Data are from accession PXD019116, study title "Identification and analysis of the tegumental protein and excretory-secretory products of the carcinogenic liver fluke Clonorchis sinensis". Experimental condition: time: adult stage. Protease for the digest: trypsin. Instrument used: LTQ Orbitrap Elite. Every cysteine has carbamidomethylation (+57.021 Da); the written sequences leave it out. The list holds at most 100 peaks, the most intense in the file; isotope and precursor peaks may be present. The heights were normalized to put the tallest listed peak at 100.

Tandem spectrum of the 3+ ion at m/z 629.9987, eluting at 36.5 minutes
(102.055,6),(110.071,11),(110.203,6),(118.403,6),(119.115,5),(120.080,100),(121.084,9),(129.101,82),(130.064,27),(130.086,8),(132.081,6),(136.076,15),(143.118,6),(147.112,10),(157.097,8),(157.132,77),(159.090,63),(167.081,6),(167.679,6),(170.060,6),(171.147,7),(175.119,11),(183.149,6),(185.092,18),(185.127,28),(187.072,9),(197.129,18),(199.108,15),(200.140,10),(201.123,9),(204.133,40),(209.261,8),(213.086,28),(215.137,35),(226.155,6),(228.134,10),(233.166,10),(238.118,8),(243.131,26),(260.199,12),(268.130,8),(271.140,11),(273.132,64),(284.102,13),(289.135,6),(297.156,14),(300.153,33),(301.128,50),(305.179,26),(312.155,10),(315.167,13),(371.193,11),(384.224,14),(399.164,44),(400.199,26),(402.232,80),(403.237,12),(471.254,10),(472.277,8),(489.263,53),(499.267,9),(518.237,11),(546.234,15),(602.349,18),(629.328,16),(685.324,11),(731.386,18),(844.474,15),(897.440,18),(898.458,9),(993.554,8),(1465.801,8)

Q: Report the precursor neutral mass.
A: First m/z − 1.00728, then × 3: 1886.974 Da.

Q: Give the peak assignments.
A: [(102.055, "imm(E)"), (120.080, "imm(F)"), (121.084, "imm(F) M+1"), (129.101, "y_1-18"), (130.086, "y_1-17"), (147.112, "y_1"), (157.097, "internal SP-28"), (157.132, "a_2"), (159.090, "imm(W)"), (167.081, "internal SP-18"), (185.092, "internal SP"), (185.127, "b_2"), (187.072, "internal DA"), (199.108, "internal PT"), (201.123, "internal IS"), (204.133, "y_2"), (213.086, "internal PD"), (215.137, "internal LE-28"), (226.155, "internal KP"), (243.131, "internal LE"), (300.153, "b_3"), (305.179, "y_3"), (315.167, "internal DAK"), (371.193, "b_4"), (384.224, "y_4-18"), (399.164, "internal PDW"), (402.232, "y_4"), (403.237, "y_4 M+1"), (471.254, "y_5-18"), (489.263, "y_5"), (546.234, "internal PDWF"), (602.349, "y_6"), (731.386, "y_7"), (844.474, "y_8"), (897.440, "b_8")]

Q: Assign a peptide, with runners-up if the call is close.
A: ALDAKPDWFLEISPTGK (prob. 99%)

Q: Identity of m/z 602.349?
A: The peak at m/z 602.349 is the ion y_6, which here means the last 6 residues (ISPTGK), charge 1+.

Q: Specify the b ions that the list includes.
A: b2, b3, b4 and b8.

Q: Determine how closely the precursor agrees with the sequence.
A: A theoretical m/z of 629.9999 puts the error at -1.9 ppm.

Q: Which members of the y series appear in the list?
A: y1, y2, y3, y4, y5, y6, y7 and y8.